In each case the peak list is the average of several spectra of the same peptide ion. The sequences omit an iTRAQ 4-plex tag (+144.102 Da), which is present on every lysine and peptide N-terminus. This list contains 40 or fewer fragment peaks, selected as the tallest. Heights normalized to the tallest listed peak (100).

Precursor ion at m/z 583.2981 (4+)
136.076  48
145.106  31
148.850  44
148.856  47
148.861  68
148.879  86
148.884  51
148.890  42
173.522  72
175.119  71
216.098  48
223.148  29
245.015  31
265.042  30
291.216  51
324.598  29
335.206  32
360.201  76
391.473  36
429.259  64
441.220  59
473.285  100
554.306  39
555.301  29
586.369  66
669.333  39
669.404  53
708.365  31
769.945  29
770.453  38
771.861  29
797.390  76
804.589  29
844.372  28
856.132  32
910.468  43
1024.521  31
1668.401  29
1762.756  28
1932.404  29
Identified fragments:
mz,ion
145.106,whole tag
175.119,y1
360.201,b2
441.220,y3
473.285,b3
554.306,y4
555.301,y4 isotope
586.369,b4
669.333,y5
669.404,b5-H2O
770.453,b6-H2O
771.861,y13++
797.390,y6
910.468,y7
1024.521,y8
Proposed sequence: NTIITTSSENTNLQDIHER [99%]
Modified residues: only the fixed ones
Molecular formula: C93[13C]3H160N29[15N]O37
Calculated monoisotopic mass: 2329.1632 Da
Share of listed intensity explained: 43%

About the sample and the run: Species sampled: Plasmodium falciparum. Peptide fragmentation: HCD.